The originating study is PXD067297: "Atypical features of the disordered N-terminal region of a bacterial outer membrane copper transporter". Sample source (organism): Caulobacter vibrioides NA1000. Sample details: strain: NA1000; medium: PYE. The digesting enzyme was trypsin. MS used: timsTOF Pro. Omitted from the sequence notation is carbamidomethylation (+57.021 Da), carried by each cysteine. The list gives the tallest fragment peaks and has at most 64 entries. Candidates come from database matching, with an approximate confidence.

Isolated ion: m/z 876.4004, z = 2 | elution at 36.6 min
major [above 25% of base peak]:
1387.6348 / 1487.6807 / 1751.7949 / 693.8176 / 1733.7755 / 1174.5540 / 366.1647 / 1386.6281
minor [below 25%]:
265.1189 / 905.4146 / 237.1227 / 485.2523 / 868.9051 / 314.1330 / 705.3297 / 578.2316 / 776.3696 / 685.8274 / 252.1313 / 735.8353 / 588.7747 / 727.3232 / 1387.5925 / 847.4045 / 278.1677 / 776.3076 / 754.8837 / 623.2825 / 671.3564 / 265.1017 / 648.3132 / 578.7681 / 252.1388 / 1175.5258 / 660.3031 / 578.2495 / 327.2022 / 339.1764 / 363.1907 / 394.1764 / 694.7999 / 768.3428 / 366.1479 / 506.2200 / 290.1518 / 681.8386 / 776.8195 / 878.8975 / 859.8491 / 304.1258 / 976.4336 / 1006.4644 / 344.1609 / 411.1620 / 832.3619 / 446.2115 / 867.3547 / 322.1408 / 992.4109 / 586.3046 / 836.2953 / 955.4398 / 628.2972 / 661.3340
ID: TYTPDPATEAGYFYR - very strong
Modified residues: none | Monoisotopic mass: 1750.7839 Da | Precursor mass error: +1.4 ppm | Explained intensity: 58% | Cleavages seen: 9 of 14 | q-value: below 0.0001 | Source protein: M28-family zinc peptidase (CCNA_03205, A0A0H3CE84) | Taxon: Caulobacter vibrioides
Assigned peaks:
* 237.1227 = a2
* 265.1189 = b2
* 314.1330 = TPD internal
* 366.1647 = b3
* 485.2523 = y3
* 578.2495 = b5
* 578.7681 = y10-18^2
* 648.3132 = y4
* 693.8176 = y12^2
* 705.3297 = y5
* 735.8353 = y13-17^2
* 776.3696 = y6
* 905.4146 = y7
* 976.4336 = b9
* 1006.4644 = y8
* 1174.5540 = y10
* 1386.6281 = y12
* 1487.6807 = y13
* 1751.7949 = parent